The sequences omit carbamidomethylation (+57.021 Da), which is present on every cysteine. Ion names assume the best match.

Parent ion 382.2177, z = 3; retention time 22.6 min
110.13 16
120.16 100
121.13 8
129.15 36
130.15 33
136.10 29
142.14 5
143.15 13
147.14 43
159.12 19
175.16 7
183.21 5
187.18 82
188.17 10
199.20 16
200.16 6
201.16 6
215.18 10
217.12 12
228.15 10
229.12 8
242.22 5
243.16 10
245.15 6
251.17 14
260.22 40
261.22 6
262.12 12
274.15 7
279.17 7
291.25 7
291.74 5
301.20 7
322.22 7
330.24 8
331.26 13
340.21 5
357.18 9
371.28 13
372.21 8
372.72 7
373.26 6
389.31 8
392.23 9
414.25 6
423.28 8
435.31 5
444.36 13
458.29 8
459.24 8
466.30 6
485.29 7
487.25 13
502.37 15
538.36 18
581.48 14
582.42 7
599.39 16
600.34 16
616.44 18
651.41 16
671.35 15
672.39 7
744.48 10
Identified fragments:
ion	m/z
imm(H)	110.13
y1-H2O	129.15
imm(Y)	136.10
y1	147.14
a2	187.18
b2	215.18
y2-H2O	242.22
y2-NH3	243.16
y2	260.22
y5^2	291.25
b3	330.24
y3	331.26
y6^2	372.72
y4	444.36
y5	581.48
y5 M+1	582.42
y6	744.48
Best candidate: TLDAYHLALK (secure, 99%)
Modifications: none
Theoretical neutral mass: 1143.6288 Da
Error: +2.1 ppm
Matched intensity: 38%
Cleavages seen: 8 of 9
Organism: Nitrosopumilus maritimus

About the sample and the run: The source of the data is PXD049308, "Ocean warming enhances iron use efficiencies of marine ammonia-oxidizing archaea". Species: Nitrosopumilus maritimus SCM1. The study asks how growth temperature and iron availability interact to shape iron requirements and iron use efficiency in the marine ammonia-oxidizing archaeon Nitrosopumilus maritimus SCM1. Cultures were grown at 23, 27 and 32 °C under low-iron (250 nM) and high-iron (1.25 µM) conditions, and whole-cell proteomes were compared. The sample: strain: SCM1; material: whole cells; medium: trace metal clean medium with 1 mM ammonia. Digested with trypsin. Tandem mass spectra were obtained on Orbitrap Fusion. Fragment masses are of low resolution, good to about 0.5 m/z.